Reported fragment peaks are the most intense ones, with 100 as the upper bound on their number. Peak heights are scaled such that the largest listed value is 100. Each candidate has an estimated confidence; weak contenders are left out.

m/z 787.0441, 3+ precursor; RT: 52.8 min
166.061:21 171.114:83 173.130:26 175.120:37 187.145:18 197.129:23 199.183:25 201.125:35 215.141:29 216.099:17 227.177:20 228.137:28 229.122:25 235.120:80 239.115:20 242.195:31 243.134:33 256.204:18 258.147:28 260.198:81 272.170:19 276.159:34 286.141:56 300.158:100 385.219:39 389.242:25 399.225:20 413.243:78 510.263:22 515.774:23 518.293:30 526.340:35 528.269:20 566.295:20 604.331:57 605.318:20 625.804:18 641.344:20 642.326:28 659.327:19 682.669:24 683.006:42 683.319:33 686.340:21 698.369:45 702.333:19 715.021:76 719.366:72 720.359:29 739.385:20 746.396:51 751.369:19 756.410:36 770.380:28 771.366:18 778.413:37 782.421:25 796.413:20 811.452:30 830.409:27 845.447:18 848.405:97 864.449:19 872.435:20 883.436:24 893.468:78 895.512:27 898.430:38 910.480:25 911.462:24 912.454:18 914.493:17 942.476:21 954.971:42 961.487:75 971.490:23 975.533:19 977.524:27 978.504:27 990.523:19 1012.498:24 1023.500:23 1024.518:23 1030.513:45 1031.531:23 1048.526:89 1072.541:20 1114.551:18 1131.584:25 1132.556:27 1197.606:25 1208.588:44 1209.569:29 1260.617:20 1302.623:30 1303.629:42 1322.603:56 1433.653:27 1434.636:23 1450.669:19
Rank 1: TDPHLC(cam)DFLETHFLDEEVK(me) [very low]
Neutral mass: 2358.110 Da
Explained peaks:
m/z 260.198: y2
m/z 389.242: y3
m/z 518.293: y4
m/z 746.396: y6
m/z 893.468: y7
m/z 1030.513: y8
m/z 515.774: y8++
m/z 1131.584: y9
m/z 566.295: y9++
m/z 1260.617: y10
m/z 898.430: y14++
m/z 954.971: y15++
m/z 1023.500: y16++
m/z 682.669: y16+++
m/z 1012.498: y8-H2O
m/z 1114.551: y9-NH3
m/z 286.141: a3
m/z 683.006: y16+++ M+1

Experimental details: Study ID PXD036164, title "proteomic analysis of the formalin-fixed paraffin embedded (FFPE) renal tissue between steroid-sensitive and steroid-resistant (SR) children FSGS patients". The analysed material came from Homo sapiens. Experimental condition: material: kidney biopsy, formalin-fixed paraffin-embedded; clinical group: focal segmental glomerulosclerosis (children). Protease: trypsin. Fragmentation by HCD; spectra measured on Q Exactive HF.